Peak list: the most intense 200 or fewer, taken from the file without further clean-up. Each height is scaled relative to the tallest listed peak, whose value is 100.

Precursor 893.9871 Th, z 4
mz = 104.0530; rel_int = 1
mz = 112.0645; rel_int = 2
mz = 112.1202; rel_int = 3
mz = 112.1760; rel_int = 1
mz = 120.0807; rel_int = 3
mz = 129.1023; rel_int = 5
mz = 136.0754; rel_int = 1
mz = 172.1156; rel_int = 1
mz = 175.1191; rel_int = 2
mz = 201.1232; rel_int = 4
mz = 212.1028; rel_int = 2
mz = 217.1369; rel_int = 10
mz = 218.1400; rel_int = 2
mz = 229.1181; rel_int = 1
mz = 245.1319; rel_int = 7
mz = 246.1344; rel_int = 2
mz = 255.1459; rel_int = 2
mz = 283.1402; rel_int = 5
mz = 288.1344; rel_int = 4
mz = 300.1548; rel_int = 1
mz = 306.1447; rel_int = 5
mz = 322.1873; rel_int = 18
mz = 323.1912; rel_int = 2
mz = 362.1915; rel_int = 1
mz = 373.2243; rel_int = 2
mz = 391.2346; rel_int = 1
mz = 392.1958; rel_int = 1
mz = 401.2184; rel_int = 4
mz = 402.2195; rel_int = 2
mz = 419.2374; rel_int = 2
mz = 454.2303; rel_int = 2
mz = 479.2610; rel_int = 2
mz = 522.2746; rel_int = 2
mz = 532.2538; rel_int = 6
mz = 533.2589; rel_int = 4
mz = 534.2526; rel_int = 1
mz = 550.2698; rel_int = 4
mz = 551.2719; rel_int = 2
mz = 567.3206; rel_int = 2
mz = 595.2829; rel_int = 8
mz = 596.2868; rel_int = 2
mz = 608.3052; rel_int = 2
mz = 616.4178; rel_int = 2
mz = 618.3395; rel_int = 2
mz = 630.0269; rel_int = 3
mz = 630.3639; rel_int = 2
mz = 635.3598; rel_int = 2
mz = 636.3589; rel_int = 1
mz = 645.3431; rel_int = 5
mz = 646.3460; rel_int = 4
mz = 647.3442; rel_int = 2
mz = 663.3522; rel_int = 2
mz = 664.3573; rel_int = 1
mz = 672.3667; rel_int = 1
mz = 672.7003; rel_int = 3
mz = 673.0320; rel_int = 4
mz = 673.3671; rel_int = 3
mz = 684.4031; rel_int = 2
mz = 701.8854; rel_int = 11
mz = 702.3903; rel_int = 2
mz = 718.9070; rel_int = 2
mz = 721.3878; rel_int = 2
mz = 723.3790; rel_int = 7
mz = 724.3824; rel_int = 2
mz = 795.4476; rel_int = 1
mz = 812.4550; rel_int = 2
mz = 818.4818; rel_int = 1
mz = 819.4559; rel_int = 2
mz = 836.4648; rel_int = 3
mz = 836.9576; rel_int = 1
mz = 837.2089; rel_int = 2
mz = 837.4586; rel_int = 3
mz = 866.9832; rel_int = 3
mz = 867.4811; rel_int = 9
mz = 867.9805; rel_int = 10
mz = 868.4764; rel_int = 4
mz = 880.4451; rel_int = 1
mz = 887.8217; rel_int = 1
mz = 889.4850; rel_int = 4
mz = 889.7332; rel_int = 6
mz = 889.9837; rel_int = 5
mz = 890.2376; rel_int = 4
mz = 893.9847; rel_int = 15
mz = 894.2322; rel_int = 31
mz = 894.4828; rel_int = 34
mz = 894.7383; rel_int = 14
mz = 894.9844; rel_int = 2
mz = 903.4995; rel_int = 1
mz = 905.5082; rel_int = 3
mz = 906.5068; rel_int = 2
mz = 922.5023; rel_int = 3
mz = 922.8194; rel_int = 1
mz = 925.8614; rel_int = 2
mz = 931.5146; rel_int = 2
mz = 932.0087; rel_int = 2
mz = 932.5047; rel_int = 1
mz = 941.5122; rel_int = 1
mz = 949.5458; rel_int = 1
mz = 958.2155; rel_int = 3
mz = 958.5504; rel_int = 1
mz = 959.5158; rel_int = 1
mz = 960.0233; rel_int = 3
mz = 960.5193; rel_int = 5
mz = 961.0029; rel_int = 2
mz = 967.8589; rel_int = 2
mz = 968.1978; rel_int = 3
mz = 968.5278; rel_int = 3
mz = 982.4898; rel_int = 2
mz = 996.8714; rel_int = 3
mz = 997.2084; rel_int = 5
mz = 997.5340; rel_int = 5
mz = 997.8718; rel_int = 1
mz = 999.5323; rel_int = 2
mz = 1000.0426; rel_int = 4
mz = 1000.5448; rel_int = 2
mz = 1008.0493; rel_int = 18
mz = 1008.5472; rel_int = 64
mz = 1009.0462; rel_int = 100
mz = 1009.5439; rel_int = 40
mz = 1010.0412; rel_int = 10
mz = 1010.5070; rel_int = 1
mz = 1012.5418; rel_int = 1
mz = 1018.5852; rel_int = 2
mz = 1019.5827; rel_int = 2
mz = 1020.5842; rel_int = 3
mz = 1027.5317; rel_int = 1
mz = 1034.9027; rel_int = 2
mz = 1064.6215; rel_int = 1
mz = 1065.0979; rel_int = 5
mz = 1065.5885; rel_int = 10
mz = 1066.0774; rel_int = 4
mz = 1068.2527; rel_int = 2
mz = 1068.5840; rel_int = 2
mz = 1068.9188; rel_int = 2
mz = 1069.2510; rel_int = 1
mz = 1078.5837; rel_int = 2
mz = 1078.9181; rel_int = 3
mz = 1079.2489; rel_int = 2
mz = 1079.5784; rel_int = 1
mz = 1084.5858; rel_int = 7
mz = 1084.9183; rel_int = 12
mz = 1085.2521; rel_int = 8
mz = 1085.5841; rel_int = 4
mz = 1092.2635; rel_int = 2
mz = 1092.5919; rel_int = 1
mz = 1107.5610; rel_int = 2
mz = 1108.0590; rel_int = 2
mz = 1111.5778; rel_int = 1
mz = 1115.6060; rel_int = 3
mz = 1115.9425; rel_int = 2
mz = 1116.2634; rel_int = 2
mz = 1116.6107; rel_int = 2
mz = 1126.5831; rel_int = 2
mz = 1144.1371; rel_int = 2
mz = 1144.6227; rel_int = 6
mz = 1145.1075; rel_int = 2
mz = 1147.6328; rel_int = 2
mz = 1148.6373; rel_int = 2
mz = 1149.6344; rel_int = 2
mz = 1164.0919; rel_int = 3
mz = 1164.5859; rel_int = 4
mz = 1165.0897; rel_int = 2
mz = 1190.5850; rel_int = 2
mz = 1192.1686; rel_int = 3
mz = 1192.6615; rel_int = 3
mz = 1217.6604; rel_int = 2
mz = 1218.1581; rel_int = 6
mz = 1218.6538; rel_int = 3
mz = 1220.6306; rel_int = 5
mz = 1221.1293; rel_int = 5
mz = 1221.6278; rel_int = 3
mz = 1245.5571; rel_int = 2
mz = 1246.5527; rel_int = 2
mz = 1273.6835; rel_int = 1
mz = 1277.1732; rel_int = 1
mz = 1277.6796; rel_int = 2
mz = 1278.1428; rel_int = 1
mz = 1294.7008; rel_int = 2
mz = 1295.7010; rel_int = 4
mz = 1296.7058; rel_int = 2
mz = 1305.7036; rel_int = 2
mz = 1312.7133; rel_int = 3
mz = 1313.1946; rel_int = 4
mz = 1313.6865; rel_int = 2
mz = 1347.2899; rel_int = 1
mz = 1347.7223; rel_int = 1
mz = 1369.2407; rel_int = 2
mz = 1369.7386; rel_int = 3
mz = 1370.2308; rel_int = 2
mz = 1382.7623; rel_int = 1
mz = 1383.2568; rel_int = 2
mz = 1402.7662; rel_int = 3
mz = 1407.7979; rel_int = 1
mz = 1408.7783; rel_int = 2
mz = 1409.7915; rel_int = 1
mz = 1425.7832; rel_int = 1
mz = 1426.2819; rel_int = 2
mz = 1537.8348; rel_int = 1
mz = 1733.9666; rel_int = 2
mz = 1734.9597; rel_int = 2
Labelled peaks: 120.08 is immonium F, 136.08 is immonium Y, 175.12 is y1, 201.12 is a2, 229.12 is b2, 300.15 is b3, 322.19 is y2, 323.19 is y2 iso1, 362.19 is y6²⁺, 454.23 is b5-H2O, 567.32 is b6-H2O, 595.28 is y5, 596.29 is y5 iso1, 630.03 is y16³⁺, 630.36 is y16³⁺ iso1, 723.38 is y6, 724.38 is y6 iso1, 836.46 is y7, 836.96 is y30⁴⁺, 837.21 is y30⁴⁺ iso1, 837.46 is y30⁴⁺ iso2, 880.45 is b9, 889.49 is p-H2O⁴⁺, 889.73 is p-NH3⁴⁺, 889.98 is p-NH3⁴⁺ iso1, 890.24 is p-NH3⁴⁺ iso2, 893.98 is p⁴⁺, 894.23 is p⁴⁺ iso1, 894.48 is p⁴⁺ iso2, 894.74 is p⁴⁺ iso3, 949.55 is y8, 967.86 is y25³⁺, 968.20 is y25³⁺ iso1, 968.53 is y25³⁺ iso2, 996.87 is y26³⁺, 997.21 is y26³⁺ iso1, 997.53 is y26³⁺ iso2, 997.87 is y26³⁺ iso3, 999.53 is a10, 1020.58 is y9, 1027.53 is b10, 1068.25 is y28³⁺, 1068.58 is y28³⁺ iso1, 1068.92 is y28³⁺ iso2, 1069.25 is y28³⁺ iso3, 1084.59 is b30³⁺, 1084.92 is b30³⁺ iso1, 1085.25 is b30³⁺ iso2, 1085.58 is b30³⁺ iso3, 1115.61 is y30³⁺, 1115.94 is y30³⁺ iso1, 1148.64 is y31³⁺, 1164.09 is b21²⁺, 1164.59 is b21²⁺ iso1, 1165.09 is b21²⁺ iso2, 1190.59 is b11, 1192.17 is y21²⁺, 1192.66 is y21²⁺ iso1, 1220.63 is b22²⁺, 1221.13 is b22²⁺ iso1, 1221.63 is b22²⁺ iso2, 1277.17 is b23²⁺, 1277.68 is b23²⁺ iso1, 1369.24 is b25²⁺, 1369.74 is b25²⁺ iso1, 1370.23 is b25²⁺ iso2, 1382.76 is y24²⁺, 1383.26 is y24²⁺ iso1, 1425.78 is b26²⁺, 1426.28 is b26²⁺ iso1
Plausible peptides: {"EVAATISHAFYPVALDQRDELLLALLKGTDFR": 0.99}
Precursor mass error: +4.3 ppm
Share of listed intensity explained: 35%
Cleavages seen: 20 of 31
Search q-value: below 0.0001
Source protein: DEAD/DEAH box helicase domain protein (Amuc_2025, B2UP64)
Observed mass: 3571.919 Da
Likely also present: MIFGTLPGGAPVELFELSSDKLTVR (3+), giving 245.13 is b2, 550.27 is b5, 616.42 is y5, 663.35 is b6, 905.51 is y8, 1018.59 is y9, 1147.63 is y10, 1294.70 is y11

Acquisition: Sample origin: Akkermansia muciniphila ATCC BAA-835. Protein cleavage by trypsin. The measurements used Orbitrap Exploris 480 as the mass spectrometer and HCD for fragmentation.